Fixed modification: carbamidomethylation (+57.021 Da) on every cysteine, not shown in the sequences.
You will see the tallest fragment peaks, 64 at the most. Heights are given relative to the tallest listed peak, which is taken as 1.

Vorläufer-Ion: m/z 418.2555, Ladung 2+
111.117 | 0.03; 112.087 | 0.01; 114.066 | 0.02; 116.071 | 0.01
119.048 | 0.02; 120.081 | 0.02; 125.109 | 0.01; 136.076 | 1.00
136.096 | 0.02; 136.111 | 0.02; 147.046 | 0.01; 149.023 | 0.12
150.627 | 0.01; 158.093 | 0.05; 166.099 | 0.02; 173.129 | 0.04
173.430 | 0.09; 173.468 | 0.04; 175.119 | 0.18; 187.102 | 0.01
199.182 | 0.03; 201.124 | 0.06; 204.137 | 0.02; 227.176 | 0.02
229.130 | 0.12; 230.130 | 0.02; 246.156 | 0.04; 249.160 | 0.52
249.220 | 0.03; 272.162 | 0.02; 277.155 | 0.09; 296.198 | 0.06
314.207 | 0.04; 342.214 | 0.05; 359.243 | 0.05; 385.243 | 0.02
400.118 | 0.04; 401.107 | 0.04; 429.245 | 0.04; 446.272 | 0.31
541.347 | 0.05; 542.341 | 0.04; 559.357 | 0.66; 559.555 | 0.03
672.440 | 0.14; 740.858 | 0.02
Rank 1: YLLSIAR - 99%
Elemental formula: C39H66N10O10
Calculated monoisotopic mass: 834.4963 Da
Mass error: +0.1 ppm
Bond coverage: 6 of 6
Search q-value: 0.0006
Protein's organism: Fusobacterium nucleatum
Annotation:
m/z 112.09: Imm-R-NH3
m/z 136.08: Imm-Y
m/z 158.09: y1-NH3
m/z 173.13: int(LS-CO)
m/z 175.12: y1
m/z 199.18: int(LL-CO)
m/z 201.12: int(LS)
m/z 227.18: int(LL)
m/z 229.13: y2-NH3
m/z 246.16: y2
m/z 249.16: a2
m/z 272.16: int(SIA)
m/z 277.16: b2
m/z 296.20: int(LLS-H2O)
m/z 314.21: int(LLS)
m/z 342.21: y3-NH3
m/z 359.24: y3
m/z 385.24: int(LSIA)
m/z 429.25: y4-NH3
m/z 446.27: y4
m/z 541.35: y5-H2O
m/z 559.36: y5
m/z 672.44: y6

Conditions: The origin of the sample is Fusobacterium nucleatum subsp. nucleatum ATCC 23726. Conditions of this sample: strain: ATCC 23726. The proteins were cleaved with trypsin. Instrument = Orbitrap Fusion; fragmentation = HCD.